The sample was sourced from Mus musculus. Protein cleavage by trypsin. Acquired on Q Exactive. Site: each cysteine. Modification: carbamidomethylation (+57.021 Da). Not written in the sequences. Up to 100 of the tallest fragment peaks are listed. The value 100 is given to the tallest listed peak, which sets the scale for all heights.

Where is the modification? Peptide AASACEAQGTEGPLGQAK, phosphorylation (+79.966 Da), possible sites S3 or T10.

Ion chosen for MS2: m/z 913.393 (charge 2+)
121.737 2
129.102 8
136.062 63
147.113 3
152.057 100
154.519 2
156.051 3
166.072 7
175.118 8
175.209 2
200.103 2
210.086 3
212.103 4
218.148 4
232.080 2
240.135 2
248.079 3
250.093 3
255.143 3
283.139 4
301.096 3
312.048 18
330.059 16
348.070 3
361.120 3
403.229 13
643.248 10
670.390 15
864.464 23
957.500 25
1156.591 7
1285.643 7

Localized to S3: AAS[+79.9663]ACEAQGTEGPLGQAK. Placement on S3 fits y10 at 957.500, y12 at 1156.591 and y13 at 1285.643; placement on T10 does not.

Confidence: 99%
Interpreted peaks: 129.102: y1-H2O; 147.113: y1; 212.103: b3-H3PO4; 218.148: y2; 283.139: b4-H3PO4; 361.120: int(ACE); 403.229: y4; 643.248: b7-H3PO4; 670.390: y7; 957.500: y10; 1156.591: y12; 1285.643: y13